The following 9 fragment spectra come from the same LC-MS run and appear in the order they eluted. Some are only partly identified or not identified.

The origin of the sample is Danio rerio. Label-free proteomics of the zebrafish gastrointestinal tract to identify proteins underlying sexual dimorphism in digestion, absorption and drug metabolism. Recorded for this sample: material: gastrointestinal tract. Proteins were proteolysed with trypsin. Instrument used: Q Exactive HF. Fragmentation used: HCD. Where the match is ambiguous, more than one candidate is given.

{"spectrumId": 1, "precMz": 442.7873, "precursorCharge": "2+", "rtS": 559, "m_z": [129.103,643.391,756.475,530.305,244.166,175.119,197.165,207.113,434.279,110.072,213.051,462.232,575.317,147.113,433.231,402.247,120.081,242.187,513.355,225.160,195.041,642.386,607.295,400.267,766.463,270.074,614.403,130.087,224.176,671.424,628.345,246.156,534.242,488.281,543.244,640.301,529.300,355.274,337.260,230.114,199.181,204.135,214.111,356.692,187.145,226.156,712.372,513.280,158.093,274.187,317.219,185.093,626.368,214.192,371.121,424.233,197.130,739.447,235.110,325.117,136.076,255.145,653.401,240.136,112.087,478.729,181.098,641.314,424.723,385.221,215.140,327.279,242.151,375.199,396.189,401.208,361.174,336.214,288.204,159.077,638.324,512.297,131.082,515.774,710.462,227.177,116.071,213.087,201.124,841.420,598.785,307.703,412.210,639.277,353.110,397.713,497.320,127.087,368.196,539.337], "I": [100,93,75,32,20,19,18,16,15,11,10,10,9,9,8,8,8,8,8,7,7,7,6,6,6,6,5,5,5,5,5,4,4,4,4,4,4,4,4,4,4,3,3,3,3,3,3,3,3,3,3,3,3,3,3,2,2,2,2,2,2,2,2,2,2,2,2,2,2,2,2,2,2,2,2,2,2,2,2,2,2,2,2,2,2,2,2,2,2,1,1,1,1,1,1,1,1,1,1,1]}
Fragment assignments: {"643.391": "y5", "756.475": "y6", "530.305": "y4", "175.119": "y1", "434.279": "prec-NH3^2+", "402.247": "y3", "242.187": "b2", "225.160": "b2-NH3", "224.176": "b2-H2O", "355.274": "b3", "337.260": "b3-H2O", "199.181": "int. II-CO", "513.280": "y4-NH3", "158.093": "y1-NH3", "626.368": "y5-NH3", "214.192": "a2", "739.447": "y6-NH3", "112.087": "imm(R-NH3)", "385.221": "y3-NH3", "327.279": "a3", "242.151": "int. IQ", "288.204": "y2", "512.297": "y4-H2O", "710.462": "b6", "227.177": "int. II"}
Proposed peptides:
- KIIQNLR, probability 98%
Chemical formula: C39H73N13O10
Calculated monoisotopic mass: 883.5603 Da

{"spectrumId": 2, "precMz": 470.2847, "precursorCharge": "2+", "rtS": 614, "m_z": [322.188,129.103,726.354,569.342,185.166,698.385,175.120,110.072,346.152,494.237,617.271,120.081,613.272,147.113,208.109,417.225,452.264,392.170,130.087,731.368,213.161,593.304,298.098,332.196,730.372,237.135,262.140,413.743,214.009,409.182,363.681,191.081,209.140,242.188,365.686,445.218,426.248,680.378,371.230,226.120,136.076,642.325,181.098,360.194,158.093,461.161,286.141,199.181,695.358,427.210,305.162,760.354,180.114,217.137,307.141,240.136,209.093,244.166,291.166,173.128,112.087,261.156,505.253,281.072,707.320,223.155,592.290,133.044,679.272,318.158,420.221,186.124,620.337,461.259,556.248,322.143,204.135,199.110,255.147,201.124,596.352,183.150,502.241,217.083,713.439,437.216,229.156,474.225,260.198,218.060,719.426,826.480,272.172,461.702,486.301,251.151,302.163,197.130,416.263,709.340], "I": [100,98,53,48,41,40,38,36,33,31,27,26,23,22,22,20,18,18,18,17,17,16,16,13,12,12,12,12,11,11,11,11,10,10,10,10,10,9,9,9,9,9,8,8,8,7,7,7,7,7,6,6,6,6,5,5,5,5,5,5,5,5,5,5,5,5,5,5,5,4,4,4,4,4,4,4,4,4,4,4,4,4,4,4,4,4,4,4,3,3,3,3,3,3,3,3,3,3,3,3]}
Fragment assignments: -
Proposed peptides: no peptide assigned

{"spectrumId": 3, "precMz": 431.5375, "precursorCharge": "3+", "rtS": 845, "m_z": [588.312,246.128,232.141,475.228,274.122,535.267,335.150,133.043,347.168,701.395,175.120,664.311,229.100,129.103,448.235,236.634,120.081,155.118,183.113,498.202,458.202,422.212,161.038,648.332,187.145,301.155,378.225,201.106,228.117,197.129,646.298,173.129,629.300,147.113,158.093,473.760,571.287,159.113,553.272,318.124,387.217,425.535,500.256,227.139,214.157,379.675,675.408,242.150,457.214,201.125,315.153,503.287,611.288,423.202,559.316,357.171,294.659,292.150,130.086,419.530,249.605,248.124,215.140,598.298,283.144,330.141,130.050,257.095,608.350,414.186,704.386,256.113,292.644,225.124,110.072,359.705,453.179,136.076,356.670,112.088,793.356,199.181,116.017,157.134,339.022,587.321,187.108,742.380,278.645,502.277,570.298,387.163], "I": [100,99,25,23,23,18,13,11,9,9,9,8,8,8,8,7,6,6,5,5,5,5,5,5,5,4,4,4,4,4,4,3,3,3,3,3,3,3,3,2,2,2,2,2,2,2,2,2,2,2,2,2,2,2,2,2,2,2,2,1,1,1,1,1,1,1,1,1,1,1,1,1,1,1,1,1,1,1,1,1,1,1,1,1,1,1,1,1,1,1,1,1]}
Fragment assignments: -
Proposed peptides: unknown

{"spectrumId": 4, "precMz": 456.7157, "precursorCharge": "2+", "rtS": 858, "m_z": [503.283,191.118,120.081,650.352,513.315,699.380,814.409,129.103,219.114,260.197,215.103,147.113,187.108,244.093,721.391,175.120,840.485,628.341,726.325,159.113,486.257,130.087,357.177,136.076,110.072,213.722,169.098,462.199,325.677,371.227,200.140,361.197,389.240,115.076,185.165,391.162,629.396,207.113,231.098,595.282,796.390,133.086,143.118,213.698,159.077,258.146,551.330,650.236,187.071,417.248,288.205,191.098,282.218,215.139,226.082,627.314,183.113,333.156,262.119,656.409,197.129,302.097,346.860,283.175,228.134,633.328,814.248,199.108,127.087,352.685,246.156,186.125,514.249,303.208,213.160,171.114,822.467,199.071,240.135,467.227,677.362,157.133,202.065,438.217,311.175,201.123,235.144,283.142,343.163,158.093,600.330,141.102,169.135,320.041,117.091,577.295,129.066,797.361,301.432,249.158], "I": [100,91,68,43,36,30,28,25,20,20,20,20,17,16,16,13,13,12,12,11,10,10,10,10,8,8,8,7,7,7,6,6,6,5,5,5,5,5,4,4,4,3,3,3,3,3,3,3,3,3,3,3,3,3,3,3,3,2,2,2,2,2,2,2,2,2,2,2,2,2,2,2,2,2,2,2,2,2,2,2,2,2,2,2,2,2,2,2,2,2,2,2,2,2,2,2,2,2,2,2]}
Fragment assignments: {"187.108": "b2", "175.120": "y1", "726.325": "y5", "159.113": "a2", "136.076": "imm(Y)", "169.098": "b2-H2O", "595.282": "y4", "467.227": "y3", "158.093": "y1-NH3"}
Proposed peptides:
- SVMQYER, probability 35%
- something unlisted, probability 65%

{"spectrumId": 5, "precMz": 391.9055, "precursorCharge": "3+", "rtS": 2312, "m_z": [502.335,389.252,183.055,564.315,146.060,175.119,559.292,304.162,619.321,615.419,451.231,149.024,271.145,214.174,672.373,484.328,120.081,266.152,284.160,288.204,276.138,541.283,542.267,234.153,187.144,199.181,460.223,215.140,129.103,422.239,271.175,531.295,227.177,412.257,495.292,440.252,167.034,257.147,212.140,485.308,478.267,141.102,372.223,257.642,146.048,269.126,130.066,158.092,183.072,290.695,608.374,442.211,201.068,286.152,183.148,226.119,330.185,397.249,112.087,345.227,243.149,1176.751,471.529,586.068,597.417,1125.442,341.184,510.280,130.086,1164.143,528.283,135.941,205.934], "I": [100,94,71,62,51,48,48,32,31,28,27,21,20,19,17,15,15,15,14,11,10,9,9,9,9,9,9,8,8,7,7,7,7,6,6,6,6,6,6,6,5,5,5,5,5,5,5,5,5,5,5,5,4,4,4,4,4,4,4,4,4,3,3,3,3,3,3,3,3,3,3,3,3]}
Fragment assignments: {"502.335": "y4", "389.252": "y3", "175.119": "y1", "559.292": "b5", "615.419": "y5", "271.145": "b5-H2O^2+", "672.373": "b6", "484.328": "y4-H2O", "266.152": "int. PSV-H2O", "284.160": "int. PSV", "288.204": "y2", "276.138": "b2", "541.283": "b5-H2O", "542.267": "b5-NH3", "187.144": "int. LT-CO", "199.181": "int. LL-CO", "460.223": "b4", "215.140": "int. LT", "271.175": "y2-NH3", "531.295": "a5", "227.177": "int. LL", "412.257": "int. KPSV", "495.292": "b5-CH4SO", "212.140": "b2-CH4SO", "485.308": "y4-NH3", "372.223": "y3-NH3", "158.092": "y1-NH3", "608.374": "b6-CH4SO", "442.211": "b4-H2O", "112.087": "imm(R-NH3)"}
Proposed peptides:
- M[Oxidation]KPSVLLTLR, probability 99%
Chemical formula: C52H96N14O14S
Calculated monoisotopic mass: 1172.6951 Da
Organism: Danio rerio

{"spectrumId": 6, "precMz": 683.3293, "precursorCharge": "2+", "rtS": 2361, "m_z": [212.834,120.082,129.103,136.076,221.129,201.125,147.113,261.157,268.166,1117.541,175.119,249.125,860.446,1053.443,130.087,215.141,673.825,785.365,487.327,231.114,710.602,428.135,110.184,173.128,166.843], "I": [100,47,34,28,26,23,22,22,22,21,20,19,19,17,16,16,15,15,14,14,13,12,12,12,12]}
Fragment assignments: {"120.082": "imm(F)", "129.103": "y1-H2O", "221.129": "a2", "147.113": "y1", "261.157": "y2", "1117.541": "y9", "249.125": "b2", "860.446": "y7", "130.087": "y1-NH3", "487.327": "y4", "231.114": "b2-H2O"}
Proposed peptides:
- FTEQEEDILNK, probability 90%
Chemical formula: C59H92N14O23
Calculated monoisotopic mass: 1364.6460 Da

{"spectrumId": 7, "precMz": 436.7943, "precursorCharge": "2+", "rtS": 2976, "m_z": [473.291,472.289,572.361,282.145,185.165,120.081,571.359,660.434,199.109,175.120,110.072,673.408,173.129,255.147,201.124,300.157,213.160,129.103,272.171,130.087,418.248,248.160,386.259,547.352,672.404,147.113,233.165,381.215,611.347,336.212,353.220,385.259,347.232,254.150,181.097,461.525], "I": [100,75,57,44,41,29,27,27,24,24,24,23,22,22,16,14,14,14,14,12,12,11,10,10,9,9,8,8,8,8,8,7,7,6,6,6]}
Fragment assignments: {"185.165": "a2", "660.434": "y6", "213.160": "b2", "129.103": "y1-H2O", "130.087": "y1-NH3", "248.160": "y2", "547.352": "y5", "147.113": "y1", "347.232": "y3"}
Proposed peptides:
- LVLSLVTK, probability 85%
- something unlisted, probability 15%
Chemical formula: C41H77N9O11
Calculated monoisotopic mass: 871.5743 Da
Organism: Danio rerio

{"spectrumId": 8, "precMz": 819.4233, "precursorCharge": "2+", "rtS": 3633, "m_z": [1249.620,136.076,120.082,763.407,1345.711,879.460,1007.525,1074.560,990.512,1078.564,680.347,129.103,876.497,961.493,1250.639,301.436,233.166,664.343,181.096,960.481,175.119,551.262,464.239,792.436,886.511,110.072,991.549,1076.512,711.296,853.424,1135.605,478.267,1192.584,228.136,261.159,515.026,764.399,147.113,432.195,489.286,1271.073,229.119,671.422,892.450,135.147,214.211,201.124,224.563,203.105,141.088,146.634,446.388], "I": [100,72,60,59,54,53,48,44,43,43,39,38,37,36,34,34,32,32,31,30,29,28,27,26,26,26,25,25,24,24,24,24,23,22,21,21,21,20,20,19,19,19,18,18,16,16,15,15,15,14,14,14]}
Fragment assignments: {"1249.620": "y14", "120.082": "imm(F)", "879.460": "y8", "1007.525": "y10", "990.512": "y10-NH3", "1078.564": "y11", "680.347": "y15-H2O^2+", "233.166": "a2", "175.119": "y1", "792.436": "y7", "1135.605": "y12", "1192.584": "y13", "261.159": "b2", "489.286": "y4"}
Proposed peptides:
- FLQGGGAGASGFVSNLR, probability 99%
Chemical formula: C72H112N22O22
Calculated monoisotopic mass: 1636.8322 Da
Organism: Danio rerio

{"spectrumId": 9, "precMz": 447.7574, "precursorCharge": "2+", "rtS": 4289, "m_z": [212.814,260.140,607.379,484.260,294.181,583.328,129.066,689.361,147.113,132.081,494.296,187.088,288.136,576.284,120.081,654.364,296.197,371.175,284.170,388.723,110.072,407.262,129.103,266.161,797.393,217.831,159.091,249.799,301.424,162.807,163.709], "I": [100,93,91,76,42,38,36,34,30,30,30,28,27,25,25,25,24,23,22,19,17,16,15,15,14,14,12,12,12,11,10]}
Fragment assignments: {"260.140": "a2", "607.379": "y5", "294.181": "y2", "583.328": "b5-H2O", "147.113": "y1", "494.296": "y4", "288.136": "b2", "120.081": "imm(F)", "388.723": "y6-NH3^2+", "407.262": "y3", "129.103": "y1-H2O", "159.091": "imm(W)"}
Proposed peptides:
- TWISLFK, probability 90%
Chemical formula: C45H67N9O10
Calculated monoisotopic mass: 893.5011 Da
Organism: Danio rerio